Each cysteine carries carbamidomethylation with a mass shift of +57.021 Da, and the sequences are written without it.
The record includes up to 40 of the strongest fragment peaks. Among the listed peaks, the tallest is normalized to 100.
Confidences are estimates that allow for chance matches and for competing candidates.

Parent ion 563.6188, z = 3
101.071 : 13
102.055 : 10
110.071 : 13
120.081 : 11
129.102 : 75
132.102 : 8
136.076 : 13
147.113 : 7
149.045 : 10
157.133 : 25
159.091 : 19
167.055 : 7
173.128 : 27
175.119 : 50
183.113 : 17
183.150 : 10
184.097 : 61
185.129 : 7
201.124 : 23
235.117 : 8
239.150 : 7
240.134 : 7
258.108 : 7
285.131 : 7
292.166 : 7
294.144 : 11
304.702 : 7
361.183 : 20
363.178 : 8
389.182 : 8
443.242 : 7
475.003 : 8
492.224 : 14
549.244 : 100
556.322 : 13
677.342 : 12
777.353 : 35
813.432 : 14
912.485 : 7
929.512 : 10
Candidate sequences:
1. KQWLQEVK(succ)GMADR | almost certain
Elemental formula: C73H117N21O23S
Monoisotopic mass: 1687.8352 Da
Precursor mass error: -0.4 ppm
Explained intensity: 47%
Cleavages seen: 8 of 12
Order not shown by the fragments: K1-W3, Q5-E6, A11-D12
Annotation: Imm-Q 101.071, Imm-E 102.055, b2-18^2 120.081, Imm-W 159.091, y1 175.119, b2-18 239.150, b2-17 240.134, int(QE) 258.108, y3 361.183, y6^2 389.182, b3 443.242, y4 492.224, y5 549.244, b4 556.322, y6 777.353, b6 813.432, b7 912.485

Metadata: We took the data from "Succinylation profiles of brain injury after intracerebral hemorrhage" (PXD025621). Sample: Mus musculus. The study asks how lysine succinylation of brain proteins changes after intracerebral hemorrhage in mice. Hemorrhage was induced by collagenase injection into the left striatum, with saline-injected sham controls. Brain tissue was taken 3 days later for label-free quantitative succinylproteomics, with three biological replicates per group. Conditions of this sample: strain: C57BL/6; material: brain tissue; treatment: sham (saline injection); time: 3 days after surgery; extract: succinyllysine-enriched peptides. Enzyme: trypsin. These are HCD spectra acquired on Q Exactive HF.